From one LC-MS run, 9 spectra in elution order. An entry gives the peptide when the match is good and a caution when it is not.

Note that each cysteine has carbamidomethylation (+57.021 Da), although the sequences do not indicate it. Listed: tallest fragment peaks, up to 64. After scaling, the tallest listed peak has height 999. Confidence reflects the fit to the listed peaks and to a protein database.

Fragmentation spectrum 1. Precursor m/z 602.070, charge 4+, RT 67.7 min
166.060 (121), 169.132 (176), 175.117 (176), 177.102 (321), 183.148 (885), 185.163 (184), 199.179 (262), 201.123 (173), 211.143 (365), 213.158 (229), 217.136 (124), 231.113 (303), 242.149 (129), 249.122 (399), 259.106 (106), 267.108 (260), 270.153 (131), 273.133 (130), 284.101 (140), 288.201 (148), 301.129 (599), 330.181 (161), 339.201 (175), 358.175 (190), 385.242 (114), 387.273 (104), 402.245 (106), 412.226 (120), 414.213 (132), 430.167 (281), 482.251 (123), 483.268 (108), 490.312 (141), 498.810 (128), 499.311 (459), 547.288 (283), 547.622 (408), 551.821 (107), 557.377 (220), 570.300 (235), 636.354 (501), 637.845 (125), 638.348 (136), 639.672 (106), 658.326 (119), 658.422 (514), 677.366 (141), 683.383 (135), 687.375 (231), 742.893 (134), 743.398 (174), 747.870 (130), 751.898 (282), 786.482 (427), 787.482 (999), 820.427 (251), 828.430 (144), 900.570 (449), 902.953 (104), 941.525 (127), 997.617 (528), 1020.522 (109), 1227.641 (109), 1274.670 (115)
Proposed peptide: EFVLIYHEVGDEAFRPLNKK picked at isotope +1
Conf.: 0.90
Formula: C112H170N28O31
Bonds covered: 5 of 19
Ions assigned:
m/z 551.82: y9^2
m/z 1274.67: y11
m/z 637.85: y11^2
m/z 687.38: y12^2
m/z 751.90: y13^2
m/z 820.43: y14^2
m/z 547.29: y14^3
m/z 742.89: y13-18^2
m/z 259.11: b2-18
m/z 358.18: b3-18
m/z 249.12: a2
m/z 547.62: y14^3 M+1
m/z 638.35: y11^2 M+1
m/z 743.40: y13-18^2 M+1

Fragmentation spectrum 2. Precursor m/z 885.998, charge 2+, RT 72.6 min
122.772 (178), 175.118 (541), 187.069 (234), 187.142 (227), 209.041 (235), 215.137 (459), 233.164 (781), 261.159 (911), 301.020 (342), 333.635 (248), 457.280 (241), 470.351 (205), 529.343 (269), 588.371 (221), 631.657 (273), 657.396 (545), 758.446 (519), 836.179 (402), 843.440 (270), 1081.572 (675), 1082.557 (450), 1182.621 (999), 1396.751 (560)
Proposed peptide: FLLTLTGEHTGALGAIR picked at isotope +1
Conf.: 0.99
Formula: C80H132N22O23
Bonds covered: 8 of 16
Ions assigned:
m/z 175.12: y1
m/z 529.34: y5
m/z 657.40: y7
m/z 758.45: y8
m/z 1081.57: y11
m/z 1182.62: y12
m/z 1396.75: y14
m/z 261.16: b2
m/z 588.37: b5
m/z 457.28: b4-18
m/z 233.16: a2
m/z 187.07: int. GE
m/z 187.14: int. LT-28
m/z 215.14: int. LT

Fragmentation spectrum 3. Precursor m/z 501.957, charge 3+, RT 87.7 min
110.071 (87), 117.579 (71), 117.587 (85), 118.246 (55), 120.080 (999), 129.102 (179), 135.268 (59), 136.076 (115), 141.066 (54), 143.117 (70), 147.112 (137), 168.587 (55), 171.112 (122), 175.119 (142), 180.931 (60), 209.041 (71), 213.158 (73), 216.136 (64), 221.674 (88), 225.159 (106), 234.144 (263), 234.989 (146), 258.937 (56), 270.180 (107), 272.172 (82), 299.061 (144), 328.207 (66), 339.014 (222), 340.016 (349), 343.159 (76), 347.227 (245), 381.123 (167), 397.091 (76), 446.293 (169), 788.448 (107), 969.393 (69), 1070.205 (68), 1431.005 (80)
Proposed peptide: LGVIGGAFDNLVLSK picked at isotope +1
Conf.: 0.99
Formula: C69H115N17O20
Bonds covered: 7 of 14
Ions assigned:
m/z 147.11: y1
m/z 234.14: y2
m/z 347.23: y3
m/z 446.29: y4
m/z 788.45: y7
m/z 171.11: b2
m/z 270.18: b3
m/z 129.10: y1-18
m/z 216.14: y2-18
m/z 328.21: y6-18^2
m/z 143.12: a2
m/z 213.16: int. VI
m/z 343.16: int. DNL
m/z 120.08: immonium F

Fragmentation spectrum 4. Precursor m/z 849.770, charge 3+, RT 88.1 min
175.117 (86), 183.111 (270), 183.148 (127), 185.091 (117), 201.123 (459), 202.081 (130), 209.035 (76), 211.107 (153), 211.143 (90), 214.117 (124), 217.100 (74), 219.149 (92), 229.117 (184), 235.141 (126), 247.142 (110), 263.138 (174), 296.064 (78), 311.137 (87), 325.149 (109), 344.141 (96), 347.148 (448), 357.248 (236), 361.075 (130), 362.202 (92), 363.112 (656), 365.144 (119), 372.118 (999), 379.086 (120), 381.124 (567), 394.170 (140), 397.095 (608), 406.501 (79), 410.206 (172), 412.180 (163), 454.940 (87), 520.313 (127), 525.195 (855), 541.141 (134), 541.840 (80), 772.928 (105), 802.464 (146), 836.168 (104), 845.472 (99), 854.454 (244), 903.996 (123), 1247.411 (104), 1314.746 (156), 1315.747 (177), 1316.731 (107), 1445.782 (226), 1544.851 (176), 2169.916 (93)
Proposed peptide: EVNSYFVYVMGEVARPGKYPLK picked at isotope +1
Conf.: 0.90
Formula: C119H180N28O32S
Bonds covered: 8 of 21
Ions assigned:
m/z 357.25: y3
m/z 520.31: y4
m/z 1314.75: y12
m/z 1445.78: y13
m/z 1544.85: y14
m/z 772.93: y14^2
m/z 854.45: y15^2
m/z 904.00: y16^2
m/z 229.12: b2
m/z 211.11: b2-18
m/z 325.15: b3-18
m/z 412.18: b4-18
m/z 201.12: a2
m/z 362.20: int. VYV
m/z 365.14: int. NSY
m/z 410.21: int. YFV
m/z 1315.75: y12 M+1

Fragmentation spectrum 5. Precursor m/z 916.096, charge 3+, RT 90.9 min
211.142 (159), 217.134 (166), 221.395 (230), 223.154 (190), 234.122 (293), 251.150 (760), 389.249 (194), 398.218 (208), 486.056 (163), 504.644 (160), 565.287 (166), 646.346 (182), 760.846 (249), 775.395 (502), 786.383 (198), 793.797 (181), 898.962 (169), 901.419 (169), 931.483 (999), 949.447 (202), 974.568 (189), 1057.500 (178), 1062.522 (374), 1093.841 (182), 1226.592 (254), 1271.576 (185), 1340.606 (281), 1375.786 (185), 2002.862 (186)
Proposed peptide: IHFYDKDEPLFDYMGVEQEITR picked at isotope +1
Conf.: 0.90
Formula: C125H181N29O39S
Bonds covered: 8 of 21
Ions assigned:
m/z 389.25: y3
m/z 646.35: y5
m/z 775.40: y6
m/z 931.48: y8
m/z 1062.52: y9
m/z 1340.61: y11
m/z 251.15: b2
m/z 398.22: b3
m/z 901.42: b7-18
m/z 223.15: a2
m/z 211.14: int. PL

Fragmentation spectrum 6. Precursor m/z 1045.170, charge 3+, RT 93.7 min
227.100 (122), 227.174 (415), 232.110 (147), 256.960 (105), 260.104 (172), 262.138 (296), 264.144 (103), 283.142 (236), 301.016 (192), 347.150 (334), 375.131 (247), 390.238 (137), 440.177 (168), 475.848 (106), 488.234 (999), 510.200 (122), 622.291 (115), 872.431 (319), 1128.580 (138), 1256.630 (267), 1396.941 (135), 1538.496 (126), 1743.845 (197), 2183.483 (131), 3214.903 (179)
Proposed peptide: ILYFESYVCVDPGSTDLSEKELVPEDK picked at isotope +1
Conf.: 0.60
Ions assigned:
m/z 262.14: y2
m/z 488.23: y4
m/z 1743.85: y16
m/z 872.43: y16^2
m/z 227.17: b2
m/z 390.24: b3
m/z 227.10: int. PE
m/z 232.11: int. VC-28
m/z 260.10: int. VC
m/z 375.13: int. CVD
m/z 440.18: int. YFE
m/z 510.20: int. SYVC

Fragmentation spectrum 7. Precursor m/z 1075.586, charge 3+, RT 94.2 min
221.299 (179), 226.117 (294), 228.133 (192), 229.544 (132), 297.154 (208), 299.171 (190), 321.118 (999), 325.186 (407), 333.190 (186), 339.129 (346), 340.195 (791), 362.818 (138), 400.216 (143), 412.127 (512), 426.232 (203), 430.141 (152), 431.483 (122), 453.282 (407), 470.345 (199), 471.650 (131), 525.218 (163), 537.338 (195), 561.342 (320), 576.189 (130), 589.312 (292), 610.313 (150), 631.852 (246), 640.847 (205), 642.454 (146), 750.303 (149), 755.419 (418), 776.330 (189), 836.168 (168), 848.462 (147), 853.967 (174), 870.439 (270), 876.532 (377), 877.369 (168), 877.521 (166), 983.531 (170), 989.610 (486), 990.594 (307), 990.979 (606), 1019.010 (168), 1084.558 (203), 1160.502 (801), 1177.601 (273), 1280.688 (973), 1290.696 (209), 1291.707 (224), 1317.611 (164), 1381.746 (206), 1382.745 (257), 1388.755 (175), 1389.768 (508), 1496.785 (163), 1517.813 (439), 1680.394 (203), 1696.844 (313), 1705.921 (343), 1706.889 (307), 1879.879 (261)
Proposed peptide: LGQTPTLHLDTLVQPLNTPVTLDGHFGPLK picked at isotope +2
Conf.: 0.80
Alternatives: LGQTPTLHLDTLVQPLN(deam)TPVTLDGHFGPLK picked at isotope +1 (0.05)
The extra dalton could be deamidation or an isotope peak.
Ions assigned for the leading candidate:
m/z 561.34: y5
m/z 755.42: y7
m/z 870.44: y8
m/z 983.53: y9
m/z 1084.56: y10
m/z 1280.69: y12
m/z 640.85: y12^2
m/z 1381.75: y13
m/z 1705.92: y16
m/z 299.17: b3
m/z 400.22: b4
m/z 848.46: b8
m/z 1177.60: b11
m/z 589.31: b11^2
m/z 1290.70: b12
m/z 1389.77: b13
m/z 1517.81: b14
m/z 631.85: y12-18^2
m/z 325.19: int. VQP
m/z 426.23: int. PLNT
m/z 1291.71: b12 M+1
m/z 1382.75: y13 M+1

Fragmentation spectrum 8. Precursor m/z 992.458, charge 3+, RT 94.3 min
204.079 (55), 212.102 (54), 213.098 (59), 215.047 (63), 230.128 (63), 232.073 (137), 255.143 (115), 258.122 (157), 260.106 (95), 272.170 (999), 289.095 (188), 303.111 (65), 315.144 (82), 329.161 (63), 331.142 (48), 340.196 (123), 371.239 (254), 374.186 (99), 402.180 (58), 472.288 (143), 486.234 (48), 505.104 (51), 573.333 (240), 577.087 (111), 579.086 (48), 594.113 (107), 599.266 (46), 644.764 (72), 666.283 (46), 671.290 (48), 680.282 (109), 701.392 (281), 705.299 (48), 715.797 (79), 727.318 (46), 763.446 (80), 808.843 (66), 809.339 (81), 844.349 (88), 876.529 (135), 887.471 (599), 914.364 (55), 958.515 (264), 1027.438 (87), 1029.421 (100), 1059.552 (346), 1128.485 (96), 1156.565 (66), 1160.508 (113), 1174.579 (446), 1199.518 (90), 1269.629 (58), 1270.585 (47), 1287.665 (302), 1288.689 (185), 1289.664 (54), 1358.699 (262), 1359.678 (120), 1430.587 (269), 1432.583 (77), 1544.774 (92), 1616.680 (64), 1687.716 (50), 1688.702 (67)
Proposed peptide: ACGICGASHLTCAAWALDTAWQTTVPR picked at isotope +1
Conf.: 0.99
Formula: C127H196N38O39S3
Bonds covered: 20 of 26
Ions assigned:
m/z 272.17: y2
m/z 371.24: y3
m/z 472.29: y4
m/z 573.33: y5
m/z 701.39: y6
m/z 887.47: y7
m/z 958.52: y8
m/z 1059.55: y9
m/z 1174.58: y10
m/z 1287.67: y11
m/z 1358.70: y12
m/z 1544.77: y13
m/z 232.07: b2
m/z 289.10: b3
m/z 402.18: b4
m/z 914.36: b9
m/z 1027.44: b10
m/z 1128.49: b11
m/z 644.76: b12^2
m/z 680.28: b13^2
m/z 1430.59: b14
m/z 715.80: b14^2
m/z 1616.68: b15
m/z 808.84: b15^2
m/z 1687.72: b16
m/z 844.35: b16^2
m/z 255.14: y2-17
m/z 1156.57: y10-18
m/z 204.08: a2
m/z 374.19: a4
m/z 230.13: int. AW-28
m/z 258.12: int. AW
m/z 303.11: int. CAA
m/z 315.14: int. WQ
m/z 329.16: int. AAW
m/z 331.14: int. CGI
m/z 486.23: int. WALD
m/z 809.34: b15^2 M+1

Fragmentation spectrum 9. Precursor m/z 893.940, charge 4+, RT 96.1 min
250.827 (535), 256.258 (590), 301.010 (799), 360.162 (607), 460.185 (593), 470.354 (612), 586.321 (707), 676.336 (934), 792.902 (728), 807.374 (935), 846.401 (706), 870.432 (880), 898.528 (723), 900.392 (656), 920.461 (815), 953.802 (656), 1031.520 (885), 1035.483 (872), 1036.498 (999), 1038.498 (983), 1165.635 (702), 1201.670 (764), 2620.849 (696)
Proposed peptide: GVLFHCDATQGVGKIPVNVQDMGIDLMSFSAHK picked at isotope +1
Conf.: 0.55
Ions assigned:
m/z 676.34: y6
m/z 807.37: y7
m/z 920.46: y8
m/z 1035.48: y9
m/z 900.39: b8

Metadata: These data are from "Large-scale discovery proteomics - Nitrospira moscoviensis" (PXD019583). The sample is from Nitrospira moscoviensis. Conditions of this sample: run type: fraction series; strain: M-1; genome: NZ_CP011801.1; material: cells; medium: NOB mineral salts medium with nitrite; setting: membrane bioreactor, steady state; extract: soluble protein fraction, high pH reversed-phase fractionated; fraction: high pH fraction 8. Cleaved with trypsin. MS used: Q Exactive.